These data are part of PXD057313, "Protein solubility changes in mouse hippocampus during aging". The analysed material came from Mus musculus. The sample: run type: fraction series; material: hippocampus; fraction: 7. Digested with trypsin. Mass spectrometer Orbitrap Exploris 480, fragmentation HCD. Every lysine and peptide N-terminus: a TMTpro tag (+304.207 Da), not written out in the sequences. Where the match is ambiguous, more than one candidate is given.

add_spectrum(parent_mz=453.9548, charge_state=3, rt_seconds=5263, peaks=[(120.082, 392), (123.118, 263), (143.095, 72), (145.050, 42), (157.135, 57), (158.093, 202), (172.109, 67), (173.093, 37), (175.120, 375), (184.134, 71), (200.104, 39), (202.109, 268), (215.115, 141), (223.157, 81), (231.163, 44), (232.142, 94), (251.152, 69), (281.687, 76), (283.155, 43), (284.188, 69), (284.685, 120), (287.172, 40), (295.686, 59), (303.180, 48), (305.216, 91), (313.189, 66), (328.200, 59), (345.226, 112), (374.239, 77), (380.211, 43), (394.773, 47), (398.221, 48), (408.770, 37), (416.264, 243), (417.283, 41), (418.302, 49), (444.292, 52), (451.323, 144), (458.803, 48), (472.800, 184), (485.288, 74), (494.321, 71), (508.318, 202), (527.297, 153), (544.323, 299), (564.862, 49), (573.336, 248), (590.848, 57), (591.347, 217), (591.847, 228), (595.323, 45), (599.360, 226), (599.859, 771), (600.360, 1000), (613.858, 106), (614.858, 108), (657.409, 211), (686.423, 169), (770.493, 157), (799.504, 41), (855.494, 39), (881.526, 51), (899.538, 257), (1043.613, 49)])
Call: RELLQAIGR (confidence 0.99)
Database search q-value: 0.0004
From protein: Coiled-coil domain-containing protein 177 (Ccdc177, Q3UHB8)
Protein's organism: Mus musculus
Residues the ladder does not order: none
Fragment matches:
m/z 158.093: y1-NH3
m/z 175.120: y1
m/z 215.115: y2-NH3
m/z 231.163: b1^2
m/z 232.142: y2
m/z 287.172: b2-NH3^2
m/z 295.686: b2^2
m/z 305.216: cleaved tag
m/z 313.189: LQA internal
m/z 328.200: y3-NH3
m/z 345.226: y3
m/z 408.770: b4^2
m/z 416.264: y4
m/z 472.800: b5^2
m/z 508.318: b6^2
m/z 527.297: y5-NH3
m/z 544.323: y5
m/z 564.862: b7^2
m/z 573.336: b2-NH3
m/z 657.409: y6
m/z 686.423: b3-NH3
m/z 770.493: y7
m/z 799.504: b4-NH3
m/z 881.526: y8-H2O
m/z 899.538: y8